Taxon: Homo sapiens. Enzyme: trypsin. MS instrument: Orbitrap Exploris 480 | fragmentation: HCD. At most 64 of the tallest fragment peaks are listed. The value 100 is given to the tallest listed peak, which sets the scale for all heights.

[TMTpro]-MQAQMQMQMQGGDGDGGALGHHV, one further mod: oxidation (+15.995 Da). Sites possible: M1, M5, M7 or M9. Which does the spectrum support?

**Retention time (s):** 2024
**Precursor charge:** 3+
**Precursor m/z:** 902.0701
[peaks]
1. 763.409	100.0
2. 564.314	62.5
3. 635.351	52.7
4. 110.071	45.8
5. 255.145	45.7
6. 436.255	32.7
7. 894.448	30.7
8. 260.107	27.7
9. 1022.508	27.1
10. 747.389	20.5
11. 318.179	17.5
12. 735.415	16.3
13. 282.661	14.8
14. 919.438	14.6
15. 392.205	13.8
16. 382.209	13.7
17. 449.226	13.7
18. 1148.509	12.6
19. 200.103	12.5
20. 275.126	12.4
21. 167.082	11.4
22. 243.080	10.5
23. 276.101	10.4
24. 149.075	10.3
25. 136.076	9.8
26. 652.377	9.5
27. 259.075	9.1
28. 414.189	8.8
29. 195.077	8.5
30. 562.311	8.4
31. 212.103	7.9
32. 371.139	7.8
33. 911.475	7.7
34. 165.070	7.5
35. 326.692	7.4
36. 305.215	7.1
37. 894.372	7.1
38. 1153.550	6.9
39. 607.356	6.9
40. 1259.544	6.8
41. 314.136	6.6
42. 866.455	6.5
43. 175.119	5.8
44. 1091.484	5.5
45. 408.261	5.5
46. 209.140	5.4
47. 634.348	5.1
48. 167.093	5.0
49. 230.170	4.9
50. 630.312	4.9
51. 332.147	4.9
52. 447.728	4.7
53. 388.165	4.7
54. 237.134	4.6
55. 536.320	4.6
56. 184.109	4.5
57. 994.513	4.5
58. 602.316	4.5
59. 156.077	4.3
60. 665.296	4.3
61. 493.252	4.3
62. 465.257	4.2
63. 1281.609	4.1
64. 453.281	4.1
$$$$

Checked against b(7) at 1153.550 and b(8) at 1281.609: M9 fits, no fit for M7. Ion evidence (b(5) at 894.448, b(6) at 1022.508 and b(7) at 1153.550) fits M9, not M5. b(2) at 564.314, b(3) at 635.351 and b(4) at 763.409 will fit M9 but will not fit M1. Modification site M9, peptide [TMTpro]-MQAQMQMQM[Oxidation]QGGDGDGGALGHHV.

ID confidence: 98%
Fragment annotation: 255.145 [y(2)], 392.205 [y(3)], 449.226 [y(4)], 562.311 [y(5)], 747.389 [y(8)], 919.438 [y(10)], 1091.484 [y(12)], 1148.509 [y(13)], 436.255 [b(1)], 564.314 [b(2)], 635.351 [b(3)], 763.409 [b(4)], 894.448 [b(5)], 1022.508 [b(6)], 1153.550 [b(7)], 1281.609 [b(8)], 237.134 [y(2)-H2O], 1259.544 [y(14)-NH3], 408.261 [a(1)], 536.320 [a(2)], 607.356 [a(3)], 735.415 [a(4)], 866.455 [a(5)], 994.513 [a(6)], 200.103 [internal QA], 260.107 [internal QM], 275.126 [internal HH], 276.101 [internal QM[Oxidation]], 332.147 [internal GHH], 388.165 [internal QMQ], 110.071 [imm(H)], 305.215 [cleaved tag]